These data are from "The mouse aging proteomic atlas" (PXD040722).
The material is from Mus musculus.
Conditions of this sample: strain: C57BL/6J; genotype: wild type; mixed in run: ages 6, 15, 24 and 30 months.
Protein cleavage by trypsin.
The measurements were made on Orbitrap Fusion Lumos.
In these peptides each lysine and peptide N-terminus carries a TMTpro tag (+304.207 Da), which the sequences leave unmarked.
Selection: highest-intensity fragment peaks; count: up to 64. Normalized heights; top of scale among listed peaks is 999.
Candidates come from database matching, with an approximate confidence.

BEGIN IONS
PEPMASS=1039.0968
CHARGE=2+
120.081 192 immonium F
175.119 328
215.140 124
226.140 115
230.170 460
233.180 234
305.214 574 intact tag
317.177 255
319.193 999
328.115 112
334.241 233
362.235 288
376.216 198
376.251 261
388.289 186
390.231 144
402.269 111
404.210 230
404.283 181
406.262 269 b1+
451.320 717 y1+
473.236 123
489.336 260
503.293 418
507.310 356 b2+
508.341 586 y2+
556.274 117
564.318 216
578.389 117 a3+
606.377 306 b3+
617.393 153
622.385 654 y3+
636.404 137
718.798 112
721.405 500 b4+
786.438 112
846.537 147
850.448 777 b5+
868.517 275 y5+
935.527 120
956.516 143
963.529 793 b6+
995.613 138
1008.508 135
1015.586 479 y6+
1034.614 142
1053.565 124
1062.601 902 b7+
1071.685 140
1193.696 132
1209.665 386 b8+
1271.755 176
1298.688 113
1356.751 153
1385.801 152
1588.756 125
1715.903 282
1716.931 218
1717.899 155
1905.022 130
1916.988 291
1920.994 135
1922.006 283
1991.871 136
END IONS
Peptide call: TTVDELVFFVNGK, probability 0.99
Modifications: only the fixed ones; Bonds covered: 11 of 12; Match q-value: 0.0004; Protein match: Xanthine dehydrogenase/oxidase (Xdh, Q00519); Observed mass: 2076.179 Da; Stretches of unproven order: F9-V10